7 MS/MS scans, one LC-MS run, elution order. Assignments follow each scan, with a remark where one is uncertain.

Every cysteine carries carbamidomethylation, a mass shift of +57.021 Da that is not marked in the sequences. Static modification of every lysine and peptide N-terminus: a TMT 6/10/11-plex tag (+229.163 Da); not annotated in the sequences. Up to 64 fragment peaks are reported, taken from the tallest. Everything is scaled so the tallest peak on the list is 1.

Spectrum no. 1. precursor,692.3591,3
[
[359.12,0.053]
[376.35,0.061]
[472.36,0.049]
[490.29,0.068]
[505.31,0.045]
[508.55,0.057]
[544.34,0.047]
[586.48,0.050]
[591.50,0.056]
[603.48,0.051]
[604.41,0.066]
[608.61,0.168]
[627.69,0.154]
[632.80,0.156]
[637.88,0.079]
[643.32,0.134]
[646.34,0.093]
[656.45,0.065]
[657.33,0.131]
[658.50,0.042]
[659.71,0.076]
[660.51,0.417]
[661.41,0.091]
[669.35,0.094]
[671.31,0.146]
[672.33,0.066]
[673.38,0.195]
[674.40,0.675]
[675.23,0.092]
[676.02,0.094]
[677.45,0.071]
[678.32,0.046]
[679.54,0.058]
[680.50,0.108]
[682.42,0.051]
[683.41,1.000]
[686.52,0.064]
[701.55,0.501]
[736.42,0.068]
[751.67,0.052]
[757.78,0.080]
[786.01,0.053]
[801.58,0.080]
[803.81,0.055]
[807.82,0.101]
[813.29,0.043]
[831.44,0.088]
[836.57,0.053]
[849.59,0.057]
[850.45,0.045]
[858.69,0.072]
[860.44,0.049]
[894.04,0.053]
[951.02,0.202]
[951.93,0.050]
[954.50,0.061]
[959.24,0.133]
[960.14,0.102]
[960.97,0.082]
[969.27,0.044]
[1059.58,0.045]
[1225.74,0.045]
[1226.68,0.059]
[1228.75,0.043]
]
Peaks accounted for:
- 801.58: y7
- 1059.58: y9 +EE
- 608.61: y10++ +R
- 701.55: y12++ +GE
- 359.12: b1 +Q[Deamidated]
- 472.36: b2 +I
- 674.40: b4 +SD
- 860.44: b6 +GE
- 637.88: b9++ +REE
- 807.82: b12++ +LNL
- 894.04: b14++ +TA
- 951.02: b15++ +N
- 671.31: y6-NH3
- 657.33: b4-NH3
- 646.34: a4
- 658.50: b4-NH3 M+1
- 672.33: y6-NH3 M+1
- 675.23: b4 M+1
Top hit: Q[Deamidated]ISDGEREELNLTANR
Estimated probability: 95%
Other possibilities: none close
Chemical formula: C82[13C]4H144N25[15N]O33 | Explained intensity: 36% | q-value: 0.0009

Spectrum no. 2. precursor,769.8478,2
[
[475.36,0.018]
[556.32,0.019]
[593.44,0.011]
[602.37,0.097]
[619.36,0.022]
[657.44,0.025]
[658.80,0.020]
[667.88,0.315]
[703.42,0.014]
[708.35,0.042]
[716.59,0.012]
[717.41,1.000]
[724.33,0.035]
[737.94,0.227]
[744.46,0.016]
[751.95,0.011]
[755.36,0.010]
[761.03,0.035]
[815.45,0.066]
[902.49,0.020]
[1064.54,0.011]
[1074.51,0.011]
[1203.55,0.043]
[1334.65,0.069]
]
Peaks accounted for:
- 724.33: y7
- 556.32: b2 +YY
- 657.44: b3 +T
- 815.45: b5 +SA
- 902.49: b6 +S
- 1074.51: b8 +GD
- 1203.55: b9 +E
- 1334.65: b10 +M
- 619.36: y6-H2O
- 761.03: precursor-H2O++
Top hit: YYTSASGDEMVS
Estimated probability: 90%
Other possibilities: none close
Chemical formula: C63[13C]4H100N13[15N]O25S | Explained intensity: 16% | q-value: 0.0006

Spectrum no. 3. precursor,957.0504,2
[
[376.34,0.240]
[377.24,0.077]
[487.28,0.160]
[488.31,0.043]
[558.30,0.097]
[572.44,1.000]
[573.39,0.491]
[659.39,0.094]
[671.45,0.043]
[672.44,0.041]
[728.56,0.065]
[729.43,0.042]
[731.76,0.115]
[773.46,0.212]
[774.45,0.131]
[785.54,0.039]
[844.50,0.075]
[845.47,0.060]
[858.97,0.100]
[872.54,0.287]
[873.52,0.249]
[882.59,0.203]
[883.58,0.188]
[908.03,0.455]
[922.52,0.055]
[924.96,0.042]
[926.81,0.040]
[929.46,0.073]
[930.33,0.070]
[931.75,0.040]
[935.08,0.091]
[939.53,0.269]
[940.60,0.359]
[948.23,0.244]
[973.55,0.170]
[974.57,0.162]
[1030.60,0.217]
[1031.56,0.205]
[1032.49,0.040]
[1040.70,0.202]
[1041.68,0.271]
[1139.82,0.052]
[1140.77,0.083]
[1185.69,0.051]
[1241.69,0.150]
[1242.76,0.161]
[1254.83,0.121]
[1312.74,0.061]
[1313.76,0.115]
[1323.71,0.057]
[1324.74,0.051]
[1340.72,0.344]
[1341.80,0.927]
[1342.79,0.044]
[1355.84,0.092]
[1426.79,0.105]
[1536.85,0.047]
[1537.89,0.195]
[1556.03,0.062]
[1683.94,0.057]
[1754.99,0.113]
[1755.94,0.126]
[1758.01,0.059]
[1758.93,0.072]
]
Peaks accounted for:
- 376.34: y1 +K
- 572.44: y3 +PV
- 671.45: y4 +V
- 728.56: y5 +G
- 785.54: y6 +G
- 882.59: y7 +P
- 939.53: y8 +G
- 1040.70: y9 +T
- 1139.82: y10 +V
- 487.28: b3 +GAE
- 558.30: b4 +A
- 659.39: b5 +T
- 773.46: b6 +N
- 872.54: b7 +V
- 973.55: b8 +T
- 1030.60: b9 +G
- 1241.69: b12 +PGG
- 1340.72: b13 +V
- 1536.85: b15 +PV
- 922.52: y8-NH3
- 1537.89: y14-NH3
- 1323.71: b13-NH3
- 844.50: a7
- 1312.74: a13
- 377.24: y1 M+1
- 488.31: b3 M+1
- 573.39: y3 M+1
- 774.45: b6 M+1
- 1324.74: b13-NH3 M+1
Top hit: GAEATNVTGPGGVPVK picked at isotope +1
Estimated probability: 50%
Other possibilities: GAEATN[Deamidated]VTGPGGVPVK (confidence 50%)
The extra dalton could be deamidation or an isotope peak.

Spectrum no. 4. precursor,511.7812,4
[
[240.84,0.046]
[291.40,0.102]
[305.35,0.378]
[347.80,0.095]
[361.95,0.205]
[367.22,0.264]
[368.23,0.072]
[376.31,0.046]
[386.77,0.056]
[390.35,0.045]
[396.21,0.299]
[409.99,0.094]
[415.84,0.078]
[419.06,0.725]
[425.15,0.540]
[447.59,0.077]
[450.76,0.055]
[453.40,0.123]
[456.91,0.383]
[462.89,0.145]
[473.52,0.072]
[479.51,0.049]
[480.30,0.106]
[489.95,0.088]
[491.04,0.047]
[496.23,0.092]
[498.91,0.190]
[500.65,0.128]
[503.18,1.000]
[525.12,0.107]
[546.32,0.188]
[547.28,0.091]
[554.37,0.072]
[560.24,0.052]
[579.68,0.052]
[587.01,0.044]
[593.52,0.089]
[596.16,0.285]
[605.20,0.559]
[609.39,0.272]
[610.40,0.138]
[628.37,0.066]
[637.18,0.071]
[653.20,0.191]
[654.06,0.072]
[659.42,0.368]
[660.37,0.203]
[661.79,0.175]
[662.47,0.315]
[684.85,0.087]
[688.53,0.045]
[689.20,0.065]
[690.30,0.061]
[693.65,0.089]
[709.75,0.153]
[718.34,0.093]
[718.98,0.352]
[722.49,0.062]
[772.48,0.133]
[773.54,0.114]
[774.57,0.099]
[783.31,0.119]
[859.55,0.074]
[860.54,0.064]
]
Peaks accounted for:
- 546.32: y4
- 659.42: y5 +I
- 772.48: y6 +I
- 386.77: y6++
- 859.55: y7 +S
- 498.91: y8++ +H
- 605.20: y10++ +PD
- 661.79: y11++ +N
- 718.34: y12++ +I
- 367.22: b1 +H
- 480.30: b2 +L
- 240.84: b2++
- 609.39: b3 +E
- 305.35: b3++
- 722.49: b4 +I
- 361.95: b4++
- 419.06: b5++ +N
- 525.12: b7++ +PD
- 593.52: b8++ +H
- 396.21: b8+++
- 425.15: b9+++ +S
- 693.65: b10++ +I
- 489.95: y8-H2O++
- 368.23: b1 M+1
- 547.28: y4 M+1
- 610.40: b3 M+1
- 660.37: y5 M+1
Top hit: HLEINPDHSIIET[Formyl]LR
Estimated probability: 85%
Other possibilities: none close
Chemical formula: C87[13C]4H147N24[15N]O28 | Explained intensity: 53% | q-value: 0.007

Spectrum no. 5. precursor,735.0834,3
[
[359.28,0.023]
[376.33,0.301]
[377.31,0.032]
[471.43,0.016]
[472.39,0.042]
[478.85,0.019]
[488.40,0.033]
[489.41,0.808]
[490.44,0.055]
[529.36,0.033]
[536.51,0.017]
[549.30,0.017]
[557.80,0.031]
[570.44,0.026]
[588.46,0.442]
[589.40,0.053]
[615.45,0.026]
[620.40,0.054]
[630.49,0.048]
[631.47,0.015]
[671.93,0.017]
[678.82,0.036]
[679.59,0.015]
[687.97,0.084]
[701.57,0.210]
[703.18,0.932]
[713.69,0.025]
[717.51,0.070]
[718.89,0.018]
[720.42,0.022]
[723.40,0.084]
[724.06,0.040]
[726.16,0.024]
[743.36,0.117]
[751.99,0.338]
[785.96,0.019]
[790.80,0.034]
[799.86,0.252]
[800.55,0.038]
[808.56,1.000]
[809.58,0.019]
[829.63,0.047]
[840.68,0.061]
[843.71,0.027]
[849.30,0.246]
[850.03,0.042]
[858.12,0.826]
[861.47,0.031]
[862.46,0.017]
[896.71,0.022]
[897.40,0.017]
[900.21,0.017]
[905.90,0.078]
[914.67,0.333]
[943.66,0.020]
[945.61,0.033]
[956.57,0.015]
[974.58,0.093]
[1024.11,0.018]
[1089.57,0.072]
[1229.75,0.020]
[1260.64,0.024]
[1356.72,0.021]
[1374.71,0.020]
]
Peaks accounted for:
- 376.33: y1 +K
- 489.41: y2 +I
- 588.46: y3 +V
- 701.57: y4 +L
- 829.63: y5 +Q
- 943.66: y6 +N
- 557.80: y8++ +GN
- 1229.75: y9 +D
- 615.45: y9++
- 529.36: b3 +ELG
- 630.49: b4 +T
- 717.51: b5 +S
- 861.47: b7 +GS
- 974.58: b8 +I
- 1089.57: b9 +D
- 1260.64: b11 +GN
- 1374.71: b12 +N
- 687.97: b12++
- 751.99: b13++ +Q
- 808.56: b14++ +L
- 858.12: b15++ +V
- 914.67: b16++ +I
- 570.44: y3-H2O
- 1356.72: b12-H2O
- 849.30: b15-H2O++
- 799.86: b14-H2O++ or b14-NH3++
- 377.31: y1 M+1
- 490.44: y2 M+1
- 589.40: y3 M+1
- 631.47: b4 M+1
- 862.46: b7 M+1
Top hit: ELGTSGSIDGNNQLVIK
Estimated probability: 99%
Other possibilities: none close
Chemical formula: C89[13C]8H165N23[15N]2O32 | Explained intensity: 74% | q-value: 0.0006

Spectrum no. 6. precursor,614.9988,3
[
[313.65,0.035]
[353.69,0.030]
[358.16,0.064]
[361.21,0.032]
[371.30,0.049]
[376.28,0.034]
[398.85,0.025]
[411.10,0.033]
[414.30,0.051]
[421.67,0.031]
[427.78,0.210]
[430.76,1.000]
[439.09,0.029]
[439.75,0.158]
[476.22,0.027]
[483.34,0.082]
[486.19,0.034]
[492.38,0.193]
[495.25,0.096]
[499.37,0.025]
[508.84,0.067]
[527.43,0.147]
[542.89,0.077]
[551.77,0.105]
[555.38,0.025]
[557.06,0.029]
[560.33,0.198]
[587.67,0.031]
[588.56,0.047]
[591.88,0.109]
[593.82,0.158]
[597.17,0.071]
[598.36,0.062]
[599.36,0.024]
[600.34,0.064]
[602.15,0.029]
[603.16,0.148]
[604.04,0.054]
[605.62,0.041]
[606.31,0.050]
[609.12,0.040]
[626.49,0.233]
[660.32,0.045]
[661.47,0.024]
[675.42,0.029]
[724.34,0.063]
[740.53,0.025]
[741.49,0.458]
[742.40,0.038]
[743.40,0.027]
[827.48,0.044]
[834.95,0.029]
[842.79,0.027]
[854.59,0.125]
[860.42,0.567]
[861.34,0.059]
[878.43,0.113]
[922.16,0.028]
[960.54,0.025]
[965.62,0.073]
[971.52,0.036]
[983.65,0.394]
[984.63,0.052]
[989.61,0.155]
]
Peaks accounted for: -
Top hit: no confident match

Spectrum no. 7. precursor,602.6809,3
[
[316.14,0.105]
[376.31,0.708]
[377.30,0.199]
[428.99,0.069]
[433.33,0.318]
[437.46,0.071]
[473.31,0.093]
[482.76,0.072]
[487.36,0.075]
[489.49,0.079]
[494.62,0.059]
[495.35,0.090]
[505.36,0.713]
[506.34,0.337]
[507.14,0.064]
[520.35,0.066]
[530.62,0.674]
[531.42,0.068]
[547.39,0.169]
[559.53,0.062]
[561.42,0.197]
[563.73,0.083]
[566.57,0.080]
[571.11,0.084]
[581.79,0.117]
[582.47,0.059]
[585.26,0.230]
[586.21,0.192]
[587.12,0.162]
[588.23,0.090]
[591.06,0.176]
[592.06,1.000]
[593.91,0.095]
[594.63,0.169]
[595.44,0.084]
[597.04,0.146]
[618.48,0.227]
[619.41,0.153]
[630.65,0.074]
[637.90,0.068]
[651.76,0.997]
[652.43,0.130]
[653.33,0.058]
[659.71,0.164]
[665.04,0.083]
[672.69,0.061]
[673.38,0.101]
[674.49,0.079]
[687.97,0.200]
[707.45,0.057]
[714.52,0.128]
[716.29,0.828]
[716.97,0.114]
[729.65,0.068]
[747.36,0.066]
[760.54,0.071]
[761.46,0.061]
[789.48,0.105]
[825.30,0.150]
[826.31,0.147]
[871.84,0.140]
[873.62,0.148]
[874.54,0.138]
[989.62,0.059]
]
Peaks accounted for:
- 376.31: y1 +K
- 505.36: y2 +Q[Deamidated]
- 618.48: y3 +L
- 747.36: y4 +E
- 659.71: y10++
- 489.49: b3 +SAT
- 673.38: b5 +LA
- 760.54: b6 +S
- 873.62: b7 +I
- 437.46: b7++
- 530.62: b9++ +DA
- 651.76: b11++ +EL
- 716.29: b12++ +Q[Deamidated]
- 487.36: y2-H2O
- 597.04: precursor-H2O+++
- 377.30: y1 M+1
Top hit: SATLASIDAELQ[Deamidated]K
Estimated probability: 99%
Other possibilities: none close
Chemical formula: C73[13C]8H138N16[15N]2O27 | Explained intensity: 45% | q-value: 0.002

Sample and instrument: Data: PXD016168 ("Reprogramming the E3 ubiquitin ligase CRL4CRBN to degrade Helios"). This one is from Homo sapiens. Conditions of this sample: run type: fraction series; strain: Jurkat; material: cells; health: T-cell acute lymphoblastic leukemia cell line; time: 4 hours; tmt channels: vehicle (DMSO) x3, ALV1 1 µM, ALV2 1 µM; fraction: 8. Peptides were generated by digestion with trypsin. Acquisition: CID on Orbitrap Fusion Lumos. The fragment scans are low resolution (about ±0.5 m/z).